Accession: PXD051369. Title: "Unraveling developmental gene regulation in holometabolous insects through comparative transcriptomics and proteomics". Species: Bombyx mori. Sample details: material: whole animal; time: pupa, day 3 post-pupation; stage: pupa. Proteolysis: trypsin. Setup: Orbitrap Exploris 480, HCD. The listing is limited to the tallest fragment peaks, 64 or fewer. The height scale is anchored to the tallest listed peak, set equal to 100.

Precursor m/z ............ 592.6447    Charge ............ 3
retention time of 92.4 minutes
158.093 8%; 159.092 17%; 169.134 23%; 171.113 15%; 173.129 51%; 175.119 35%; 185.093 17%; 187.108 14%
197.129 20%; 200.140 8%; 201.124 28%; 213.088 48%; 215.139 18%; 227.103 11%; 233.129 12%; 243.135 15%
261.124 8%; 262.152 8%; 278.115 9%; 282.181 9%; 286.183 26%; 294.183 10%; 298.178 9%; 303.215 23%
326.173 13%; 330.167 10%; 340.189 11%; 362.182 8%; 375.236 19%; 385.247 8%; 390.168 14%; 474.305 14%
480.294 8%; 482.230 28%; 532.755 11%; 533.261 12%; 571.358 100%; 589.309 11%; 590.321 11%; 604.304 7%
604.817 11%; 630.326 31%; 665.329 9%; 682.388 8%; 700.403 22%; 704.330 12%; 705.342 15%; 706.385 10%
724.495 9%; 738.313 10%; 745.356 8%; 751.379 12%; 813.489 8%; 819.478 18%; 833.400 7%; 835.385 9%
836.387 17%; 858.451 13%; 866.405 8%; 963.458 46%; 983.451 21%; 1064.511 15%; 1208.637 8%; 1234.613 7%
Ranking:
1. VSIELGITPDFADDKR (almost certain)
Matched intensity: 26%
Cleavages seen: 10 of 15
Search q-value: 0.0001
Measured neutral mass: 1774.912 Da
Order not shown by the fragments: V1-S2, I3-L5, G6-I7
Assignments: 963.458 y8, 175.119 y1, 482.230 y8 2+, 286.183 y2-NH3, 303.215 y2, 1064.511 y9, 187.108 b2, 533.261 y4, 751.379 y6, 532.755 y9 2+, 330.167 SIE internal, 282.181 b3-H2O, 385.247 LGIT internal, 866.405 y7, 158.093 y1-NH3, 604.304 y5, 1234.613 y11